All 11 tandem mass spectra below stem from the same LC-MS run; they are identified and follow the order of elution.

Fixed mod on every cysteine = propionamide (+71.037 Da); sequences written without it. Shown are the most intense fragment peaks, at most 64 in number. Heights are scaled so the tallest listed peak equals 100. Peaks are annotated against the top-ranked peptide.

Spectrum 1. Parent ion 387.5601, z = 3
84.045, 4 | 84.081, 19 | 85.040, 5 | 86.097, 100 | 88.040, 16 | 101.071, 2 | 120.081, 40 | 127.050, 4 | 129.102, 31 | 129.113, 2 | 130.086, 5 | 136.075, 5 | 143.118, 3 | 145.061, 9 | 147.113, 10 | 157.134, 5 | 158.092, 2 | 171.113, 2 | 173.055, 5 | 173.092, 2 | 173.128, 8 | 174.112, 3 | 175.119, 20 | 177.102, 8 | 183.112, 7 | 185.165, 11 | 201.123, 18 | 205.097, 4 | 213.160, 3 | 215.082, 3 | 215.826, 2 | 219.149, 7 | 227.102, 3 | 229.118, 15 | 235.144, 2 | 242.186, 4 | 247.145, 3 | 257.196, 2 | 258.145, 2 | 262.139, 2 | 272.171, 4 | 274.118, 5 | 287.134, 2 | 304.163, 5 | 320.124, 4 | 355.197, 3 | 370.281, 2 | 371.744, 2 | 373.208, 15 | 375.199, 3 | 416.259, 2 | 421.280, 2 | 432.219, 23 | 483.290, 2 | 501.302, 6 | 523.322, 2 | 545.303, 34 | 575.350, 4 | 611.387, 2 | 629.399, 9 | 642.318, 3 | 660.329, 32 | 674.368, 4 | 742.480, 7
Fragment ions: {"y1 +K": 147.113, "y3 +PE": 373.208, "y4 +K": 501.302, "y5 +K": 629.399, "y6 +I": 742.480, "y6(2+)": 371.744, "y7(2+) +V": 421.280, "y9(2+) +GF": 523.322, "b2 +DG": 173.055, "b3 +F": 320.124, "y1-H2O": 129.102, "y1-NH3": 130.086, "y2-H2O": 258.145, "y3-H2O": 355.197, "y4-H2O": 483.290, "y5-H2O": 611.387, "a1": 88.040, "a2": 145.061, "int(GF-CO)": 177.102, "int(VI-CO)": 185.165, "int(GF)": 205.097, "int(VI)": 213.160, "int(FV-CO)": 219.149, "int(PE)": 227.102, "int(IK)": 242.186, "int(FV)": 247.145, "int(KK)": 257.196, "int(GFV)": 304.163, "int(IKK)": 370.281, "imm E-H2O": 84.045, "imm K-NH3": 84.081, "imm L/I": 86.097, "imm F": 120.081}
ID: DGFVIKKPEK (prob. 99%)

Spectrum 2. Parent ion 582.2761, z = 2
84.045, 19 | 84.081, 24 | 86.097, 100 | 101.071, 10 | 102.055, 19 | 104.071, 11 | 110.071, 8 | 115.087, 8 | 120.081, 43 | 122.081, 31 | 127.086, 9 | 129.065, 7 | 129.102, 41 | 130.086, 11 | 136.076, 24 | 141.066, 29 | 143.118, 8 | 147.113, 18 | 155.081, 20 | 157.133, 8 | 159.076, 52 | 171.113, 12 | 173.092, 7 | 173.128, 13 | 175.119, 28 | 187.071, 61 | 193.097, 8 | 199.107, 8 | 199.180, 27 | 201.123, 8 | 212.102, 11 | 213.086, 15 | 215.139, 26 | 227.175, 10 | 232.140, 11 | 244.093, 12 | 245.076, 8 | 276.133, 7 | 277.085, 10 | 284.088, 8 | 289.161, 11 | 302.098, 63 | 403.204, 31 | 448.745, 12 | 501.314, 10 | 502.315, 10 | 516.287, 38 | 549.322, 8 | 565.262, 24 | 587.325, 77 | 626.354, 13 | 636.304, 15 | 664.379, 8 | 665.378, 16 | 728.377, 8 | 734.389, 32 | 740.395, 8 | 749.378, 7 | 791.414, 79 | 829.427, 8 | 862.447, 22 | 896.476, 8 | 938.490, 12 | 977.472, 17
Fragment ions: {"y1 +R": 175.119, "y2 +G": 232.140, "y3 +G": 289.161, "y4 +N": 403.204, "y5 +I": 516.287, "y6 +A": 587.325, "y7 +F": 734.389, "y8 +G": 791.414, "y9 +A": 862.447, "y10 +D": 977.472, "b2 +GE": 187.071, "b3 +D": 302.098, "b3-H2O": 284.088, "a2": 159.076, "int(AG-CO)": 101.071, "int(AG)": 129.065, "int(DAG)": 244.093, "int(ED)": 245.076, "int(AGF)": 276.133, "imm E-H2O": 84.045, "imm L/I": 86.097, "imm E": 102.055, "imm F": 120.081}
ID: GEDAGFAINGGR (prob. 99%)

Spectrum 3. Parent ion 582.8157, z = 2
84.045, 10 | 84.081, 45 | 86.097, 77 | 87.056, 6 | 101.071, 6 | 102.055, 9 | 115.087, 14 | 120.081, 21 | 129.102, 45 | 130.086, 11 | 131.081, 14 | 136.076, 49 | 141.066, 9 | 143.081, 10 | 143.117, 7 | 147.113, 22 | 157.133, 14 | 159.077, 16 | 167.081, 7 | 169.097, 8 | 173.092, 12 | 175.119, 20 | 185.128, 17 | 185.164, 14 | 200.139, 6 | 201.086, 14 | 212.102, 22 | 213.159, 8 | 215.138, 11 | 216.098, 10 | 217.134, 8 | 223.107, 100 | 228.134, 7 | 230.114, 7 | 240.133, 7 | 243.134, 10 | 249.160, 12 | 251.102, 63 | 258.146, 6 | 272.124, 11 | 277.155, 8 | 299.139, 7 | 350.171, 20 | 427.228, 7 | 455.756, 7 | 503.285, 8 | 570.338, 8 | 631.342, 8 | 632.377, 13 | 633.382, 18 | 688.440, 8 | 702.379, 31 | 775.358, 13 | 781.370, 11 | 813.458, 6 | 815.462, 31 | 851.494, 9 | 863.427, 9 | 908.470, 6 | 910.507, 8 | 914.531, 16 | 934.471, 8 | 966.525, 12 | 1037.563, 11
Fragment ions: {"y1 +K": 147.113, "y4 +NIE": 503.285, "y5 +Q": 631.342, "y6 +A": 702.379, "y7 +L": 815.462, "y8 +V": 914.531, "b2 +SY": 251.102, "b3 +V": 350.171, "y1-H2O": 129.102, "y1-NH3": 130.086, "y2-H2O": 258.146, "a2": 223.107, "int(LA-CO)": 157.133, "int(LA)": 185.128, "int(VL-CO)": 185.164, "int(NI-CO)": 200.139, "int(VL)": 213.159, "int(IE-CO)": 215.138, "int(NI)": 228.134, "int(IE)": 243.134, "int(LAQN)": 427.228, "imm E-H2O": 84.045, "imm K-NH3": 84.081, "imm L/I": 86.097, "imm N": 87.056, "imm Q": 101.071, "imm E": 102.055, "imm Y": 136.076}
ID: SYVLAQNIEK (prob. 99%)

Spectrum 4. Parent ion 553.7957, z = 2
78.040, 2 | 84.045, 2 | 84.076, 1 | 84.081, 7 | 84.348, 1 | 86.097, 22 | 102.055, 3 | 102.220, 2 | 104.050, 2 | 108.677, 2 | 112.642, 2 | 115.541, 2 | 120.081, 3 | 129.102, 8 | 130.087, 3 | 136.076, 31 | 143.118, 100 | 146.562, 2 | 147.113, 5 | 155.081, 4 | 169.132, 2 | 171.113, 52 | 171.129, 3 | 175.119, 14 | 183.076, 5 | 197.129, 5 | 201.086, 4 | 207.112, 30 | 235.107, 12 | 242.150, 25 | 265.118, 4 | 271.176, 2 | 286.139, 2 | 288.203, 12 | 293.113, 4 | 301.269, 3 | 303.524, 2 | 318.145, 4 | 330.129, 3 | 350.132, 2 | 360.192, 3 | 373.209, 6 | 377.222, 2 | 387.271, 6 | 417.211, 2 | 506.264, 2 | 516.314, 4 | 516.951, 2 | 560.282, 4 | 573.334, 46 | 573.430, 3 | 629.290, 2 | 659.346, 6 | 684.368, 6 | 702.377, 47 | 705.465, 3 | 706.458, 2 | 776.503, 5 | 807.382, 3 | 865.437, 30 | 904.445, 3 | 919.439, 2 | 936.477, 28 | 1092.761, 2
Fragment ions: {"y1 +R": 175.119, "y2 +I": 288.203, "y3 +V": 387.271, "y4 +E": 516.314, "y5 +G": 573.334, "y6 +E": 702.377, "y7 +Y": 865.437, "y8 +A": 936.477, "b2 +GI": 171.113, "b3 +A": 242.150, "y2-NH3": 271.176, "y6-H2O": 684.368, "a2": 143.118, "int(AY-CO)": 207.112, "int(AY)": 235.107, "int(YE-CO)": 265.118, "int(GEV)": 286.139, "int(YE)": 293.113, "int(YEG)": 350.132, "imm E-H2O": 84.045, "imm L/I": 86.097, "imm E": 102.055, "imm Y": 136.076}
ID: GIAYEGEVIR (prob. 99%)

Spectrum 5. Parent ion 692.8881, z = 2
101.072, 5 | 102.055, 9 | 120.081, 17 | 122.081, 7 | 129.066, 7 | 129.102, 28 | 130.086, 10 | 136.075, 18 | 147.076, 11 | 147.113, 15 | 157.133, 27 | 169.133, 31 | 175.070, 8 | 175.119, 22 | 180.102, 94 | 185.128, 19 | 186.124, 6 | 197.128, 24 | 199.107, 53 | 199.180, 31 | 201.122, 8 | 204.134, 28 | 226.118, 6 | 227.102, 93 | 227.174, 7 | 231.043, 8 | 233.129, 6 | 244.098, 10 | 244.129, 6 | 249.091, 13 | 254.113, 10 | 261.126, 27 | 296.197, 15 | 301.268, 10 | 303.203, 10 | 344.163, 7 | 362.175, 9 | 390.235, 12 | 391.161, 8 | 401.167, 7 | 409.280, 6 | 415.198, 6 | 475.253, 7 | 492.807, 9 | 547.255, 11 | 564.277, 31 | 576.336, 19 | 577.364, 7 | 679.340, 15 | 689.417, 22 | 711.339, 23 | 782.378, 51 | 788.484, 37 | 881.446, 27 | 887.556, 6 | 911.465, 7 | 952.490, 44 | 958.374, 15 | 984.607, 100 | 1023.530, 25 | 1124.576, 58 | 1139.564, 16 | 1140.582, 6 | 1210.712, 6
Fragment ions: {"y1 +K": 147.113, "y2 +G": 204.134, "y3 +V": 303.203, "y4 +S": 390.235, "y6 +SV": 576.336, "y7 +L": 689.417, "y8 +V": 788.484, "y9 +V": 887.556, "y10 +P": 984.607, "y10(2+)": 492.807, "y12 +PE": 1210.712, "b2 +SS": 175.070, "b4 +PE": 401.167, "y1-H2O": 129.102, "y1-NH3": 130.086, "y2-H2O": 186.124, "b3-H2O": 254.113, "a2": 147.076, "a3": 244.129, "int(PVV)": 296.197, "int(PVVL)": 409.280, "imm E": 102.055}
ID: SSPEPVVLSVSVGK (prob. 99%)

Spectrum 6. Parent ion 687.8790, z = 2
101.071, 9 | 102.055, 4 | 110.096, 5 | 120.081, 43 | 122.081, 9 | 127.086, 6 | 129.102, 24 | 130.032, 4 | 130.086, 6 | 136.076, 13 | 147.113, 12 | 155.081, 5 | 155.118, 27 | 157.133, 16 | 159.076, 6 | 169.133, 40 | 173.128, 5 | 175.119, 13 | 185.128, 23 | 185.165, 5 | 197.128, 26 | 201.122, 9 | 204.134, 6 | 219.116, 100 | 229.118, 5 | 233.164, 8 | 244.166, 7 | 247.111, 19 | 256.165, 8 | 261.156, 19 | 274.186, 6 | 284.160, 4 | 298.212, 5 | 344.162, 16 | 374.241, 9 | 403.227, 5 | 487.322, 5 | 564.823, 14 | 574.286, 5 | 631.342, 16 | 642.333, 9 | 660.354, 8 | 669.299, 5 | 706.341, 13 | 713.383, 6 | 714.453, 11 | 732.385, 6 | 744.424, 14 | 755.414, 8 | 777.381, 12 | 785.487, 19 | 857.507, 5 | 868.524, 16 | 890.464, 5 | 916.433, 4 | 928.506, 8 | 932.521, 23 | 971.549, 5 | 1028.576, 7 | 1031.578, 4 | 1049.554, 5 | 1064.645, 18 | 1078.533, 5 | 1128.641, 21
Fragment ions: {"y1 +K": 147.113, "y2 +G": 204.134, "y3 +G": 261.156, "y4 +L": 374.241, "y5 +L": 487.322, "y8 +GGL": 714.453, "y9 +A": 785.487, "y10 +M(ox)": 932.521, "y11 +V": 1031.578, "y12 +P": 1128.641, "y12(2+)": 564.823, "b2 +M(ox)V": 247.111, "b3 +P": 344.162, "y1-H2O": 129.102, "y1-NH3": 130.086, "y10-CH4SO": 868.524, "y12-CH4SO": 1064.645, "a2": 219.116}
ID: M(ox)VPVM(ox)AGGLLLGGK (prob. 99%)

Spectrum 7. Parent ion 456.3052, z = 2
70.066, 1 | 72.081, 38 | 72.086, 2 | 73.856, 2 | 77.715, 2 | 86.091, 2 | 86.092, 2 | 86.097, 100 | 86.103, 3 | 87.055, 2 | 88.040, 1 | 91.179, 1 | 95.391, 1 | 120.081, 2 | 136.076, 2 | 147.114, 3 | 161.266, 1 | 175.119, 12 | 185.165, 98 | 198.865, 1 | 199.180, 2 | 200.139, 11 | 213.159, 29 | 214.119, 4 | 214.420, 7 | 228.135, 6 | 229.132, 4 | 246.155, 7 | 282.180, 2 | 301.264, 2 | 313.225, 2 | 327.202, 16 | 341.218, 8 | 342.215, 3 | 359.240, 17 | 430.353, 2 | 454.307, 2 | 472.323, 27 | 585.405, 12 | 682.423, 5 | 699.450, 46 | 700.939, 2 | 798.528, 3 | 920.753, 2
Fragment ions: {"y1 +R": 175.119, "y2 +A": 246.155, "y3 +I": 359.240, "y4 +L": 472.323, "y5 +L": 585.405, "y6 +N": 699.450, "y7 +V": 798.528, "b2 +LV": 213.159, "b3 +N": 327.202, "y2-NH3": 229.132, "y3-NH3": 342.215, "y6-NH3": 682.423, "a2": 185.165, "int(NL-CO)": 200.139, "int(VN)": 214.119, "int(NL)": 228.135, "int(NLL)": 341.218, "imm V": 72.081, "imm L/I": 86.097, "imm N": 87.055}
ID: LVNLLIAR (prob. 99%)

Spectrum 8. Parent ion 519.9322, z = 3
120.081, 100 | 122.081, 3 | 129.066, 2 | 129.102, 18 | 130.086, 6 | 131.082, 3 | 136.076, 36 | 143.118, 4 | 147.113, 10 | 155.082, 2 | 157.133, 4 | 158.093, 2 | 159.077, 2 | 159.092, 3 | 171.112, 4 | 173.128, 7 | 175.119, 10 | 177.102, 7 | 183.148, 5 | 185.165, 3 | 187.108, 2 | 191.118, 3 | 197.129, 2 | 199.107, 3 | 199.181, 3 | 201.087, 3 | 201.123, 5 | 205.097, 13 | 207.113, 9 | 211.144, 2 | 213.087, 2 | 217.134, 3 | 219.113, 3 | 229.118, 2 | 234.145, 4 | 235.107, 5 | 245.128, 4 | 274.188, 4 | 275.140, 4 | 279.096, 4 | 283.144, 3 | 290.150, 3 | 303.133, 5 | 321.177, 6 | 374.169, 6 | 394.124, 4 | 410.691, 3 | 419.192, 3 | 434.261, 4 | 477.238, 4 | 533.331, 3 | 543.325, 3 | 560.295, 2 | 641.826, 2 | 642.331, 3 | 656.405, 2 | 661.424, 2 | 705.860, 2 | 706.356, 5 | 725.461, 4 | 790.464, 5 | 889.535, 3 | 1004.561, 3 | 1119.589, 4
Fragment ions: {"y1 +K": 147.113, "y2 +S": 234.145, "y3 +S": 321.177, "y4 +I": 434.261, "y5 +V": 533.331, "y6 +K": 661.424, "y7 +E": 790.464, "y8 +V": 889.535, "y9 +D": 1004.561, "y10 +D": 1119.589, "y10(2+)": 560.295, "y11(2+) +Y": 641.826, "y13(2+) +GA": 705.860, "b2 +FG": 205.097, "y1-H2O": 129.102, "y1-NH3": 130.086, "a2": 177.102, "int(GA)": 129.066, "int(IS-CO)": 173.128, "int(IS)": 201.123, "int(AY-CO)": 207.113, "int(VE)": 229.118, "int(AY)": 235.107, "int(YD)": 279.096, "int(YDD)": 394.124, "imm F": 120.081, "imm Y": 136.076, "y11(2+) iso1": 642.331}
ID: FGAYDDVEKVISSK (prob. 99%)

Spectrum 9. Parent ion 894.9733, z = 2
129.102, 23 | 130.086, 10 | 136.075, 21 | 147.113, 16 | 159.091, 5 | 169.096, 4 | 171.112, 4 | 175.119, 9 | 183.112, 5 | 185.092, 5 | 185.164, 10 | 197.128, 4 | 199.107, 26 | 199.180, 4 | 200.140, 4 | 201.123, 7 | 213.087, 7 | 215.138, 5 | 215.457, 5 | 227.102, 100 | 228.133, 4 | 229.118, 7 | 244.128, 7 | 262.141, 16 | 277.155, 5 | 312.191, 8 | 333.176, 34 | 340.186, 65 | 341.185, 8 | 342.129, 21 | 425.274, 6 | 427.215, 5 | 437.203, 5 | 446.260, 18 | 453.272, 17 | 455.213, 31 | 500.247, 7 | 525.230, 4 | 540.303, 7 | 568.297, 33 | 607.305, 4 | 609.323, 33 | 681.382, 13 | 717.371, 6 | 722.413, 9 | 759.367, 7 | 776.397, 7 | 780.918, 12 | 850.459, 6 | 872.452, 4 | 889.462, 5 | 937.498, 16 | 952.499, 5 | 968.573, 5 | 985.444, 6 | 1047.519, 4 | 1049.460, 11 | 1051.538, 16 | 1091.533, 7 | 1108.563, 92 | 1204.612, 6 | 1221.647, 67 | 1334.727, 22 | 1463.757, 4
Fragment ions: {"y1 +K": 147.113, "y2 +D": 262.141, "y3 +A": 333.176, "y4 +I": 446.260, "y5 +Y": 609.323, "y6 +I": 722.413, "y7 +Q": 850.459, "y8 +S": 937.498, "y9 +N": 1051.538, "y10 +G": 1108.563, "y11 +L": 1221.647, "y12 +I": 1334.727, "y14(2+) +PE": 780.918, "b2 +LD": 229.118, "b4 +PE": 455.213, "b5 +I": 568.297, "b6 +L": 681.382, "y1-H2O": 129.102, "y1-NH3": 130.086, "y2-H2O": 244.128, "y10-NH3": 1091.533, "y11-NH3": 1204.612, "b4-H2O": 437.203, "a2": 201.123, "a4": 427.215, "a5": 540.303, "int(LG)": 171.112, "int(DP-CO)": 185.092, "int(PE-CO)": 199.107, "int(DP)": 213.087, "int(PE)": 227.102, "int(IY)": 277.155, "int(PEI)": 340.186, "int(DPE)": 342.129, "int(PEIL)": 453.272, "imm Y": 136.075}
ID: LDPEILGNSQIYIADK (prob. 99%)

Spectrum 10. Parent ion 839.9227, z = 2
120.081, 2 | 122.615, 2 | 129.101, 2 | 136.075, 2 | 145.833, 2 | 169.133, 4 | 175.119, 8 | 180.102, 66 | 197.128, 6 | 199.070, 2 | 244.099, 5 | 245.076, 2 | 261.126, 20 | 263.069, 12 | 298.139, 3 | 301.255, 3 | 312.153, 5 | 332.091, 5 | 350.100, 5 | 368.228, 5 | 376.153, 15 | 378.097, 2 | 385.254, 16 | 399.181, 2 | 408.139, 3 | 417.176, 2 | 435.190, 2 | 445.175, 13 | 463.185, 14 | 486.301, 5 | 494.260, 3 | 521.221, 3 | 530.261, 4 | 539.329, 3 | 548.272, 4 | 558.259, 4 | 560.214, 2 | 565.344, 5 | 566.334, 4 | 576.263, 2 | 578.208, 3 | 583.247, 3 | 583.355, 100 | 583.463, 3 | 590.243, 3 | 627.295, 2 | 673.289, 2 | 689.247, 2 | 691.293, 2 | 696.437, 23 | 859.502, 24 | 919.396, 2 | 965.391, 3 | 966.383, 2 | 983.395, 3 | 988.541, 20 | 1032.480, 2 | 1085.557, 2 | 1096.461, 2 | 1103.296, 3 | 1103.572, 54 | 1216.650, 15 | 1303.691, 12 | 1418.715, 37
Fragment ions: {"y1 +R": 175.119, "y3 +PI": 385.254, "y4 +T": 486.301, "y5 +P": 583.355, "y6 +I": 696.437, "y7 +Y": 859.502, "y8 +E": 988.541, "y9 +D": 1103.572, "y10 +I": 1216.650, "y11 +S": 1303.691, "y12 +D": 1418.715, "b2 +LM(ox)": 261.126, "b3 +D": 376.153, "b4 +S": 463.185, "b5 +I": 576.263, "b6 +D": 691.293, "b8 +EY": 983.395, "y3-NH3": 368.228, "y5-H2O": 565.344, "y5-NH3": 566.334, "y9-H2O": 1085.557, "b2-CH4SO": 197.128, "b3-CH4SO": 312.153, "b4-H2O": 445.175, "b5-H2O": 558.259, "b6-CH4SO": 627.295, "b6-H2O": 673.289, "b8-CH4SO": 919.396, "b8-H2O": 965.391, "b9-CH4SO": 1032.480, "a4": 435.190, "a5": 548.272, "int(DE)": 245.076, "int(M(ox)D)": 263.069, "int(M(ox)DS-H2O)": 332.091, "int(M(ox)DS)": 350.100, "int(DEY)": 408.139, "int(IDEY)": 521.221, "imm Y": 136.075}
ID: LM(ox)DSIDEYIPTPIR (prob. 99%)

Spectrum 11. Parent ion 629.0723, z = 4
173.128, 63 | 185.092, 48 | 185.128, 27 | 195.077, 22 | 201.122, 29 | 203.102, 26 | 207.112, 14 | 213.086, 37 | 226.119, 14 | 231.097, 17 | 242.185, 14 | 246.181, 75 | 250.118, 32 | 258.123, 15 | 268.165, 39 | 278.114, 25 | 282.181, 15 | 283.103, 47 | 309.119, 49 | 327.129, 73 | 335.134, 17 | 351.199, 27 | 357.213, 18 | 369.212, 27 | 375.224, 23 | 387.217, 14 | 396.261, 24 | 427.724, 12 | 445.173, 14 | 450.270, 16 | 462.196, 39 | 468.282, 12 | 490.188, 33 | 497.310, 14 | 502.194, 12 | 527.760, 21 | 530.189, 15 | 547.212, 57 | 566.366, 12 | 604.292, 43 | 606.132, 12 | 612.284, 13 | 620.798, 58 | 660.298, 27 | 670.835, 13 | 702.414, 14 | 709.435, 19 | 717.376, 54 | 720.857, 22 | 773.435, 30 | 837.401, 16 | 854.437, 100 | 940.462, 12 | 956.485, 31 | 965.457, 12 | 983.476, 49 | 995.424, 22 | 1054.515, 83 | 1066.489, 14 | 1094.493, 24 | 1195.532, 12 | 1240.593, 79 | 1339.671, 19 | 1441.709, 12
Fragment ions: {"y2 +VK": 246.181, "y3 +E": 375.224, "y5 +ND": 604.292, "y6 +L": 717.376, "y7 +H": 854.437, "y7(2+)": 427.724, "y8 +E": 983.476, "y9 +A": 1054.515, "y9(2+)": 527.760, "y10 +W": 1240.593, "y10(2+)": 620.798, "y11 +V": 1339.671, "y12(2+) +T": 720.857, "b2 +ET": 231.097, "y3-H2O": 357.213, "y7-NH3": 837.401, "y10-NH3(2+)": 612.284, "b2-H2O": 213.086, "b3-H2O": 327.129, "b4-H2O": 490.188, "b5-H2O": 547.212, "b6-H2O": 660.298, "b9-H2O": 956.485, "a2": 203.102, "int(VT-CO)": 173.128, "int(VT)": 201.122, "int(LK)": 242.185, "int(NY-CO)": 250.118, "int(WA)": 258.123, "int(PAV)": 268.165, "int(NY)": 278.114, "int(NYG)": 335.134, "int(PAVT)": 369.212, "int(GLKP)": 396.261, "int(PAVTV)": 468.282}
ID: ETNYGLKPAVTVWAEHLNDEVK (prob. 99%)

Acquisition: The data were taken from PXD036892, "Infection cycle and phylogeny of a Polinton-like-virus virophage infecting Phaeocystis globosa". Experimental condition: method: Q Exactive HF. Protease used: trypsin. Dissociation method: HCD.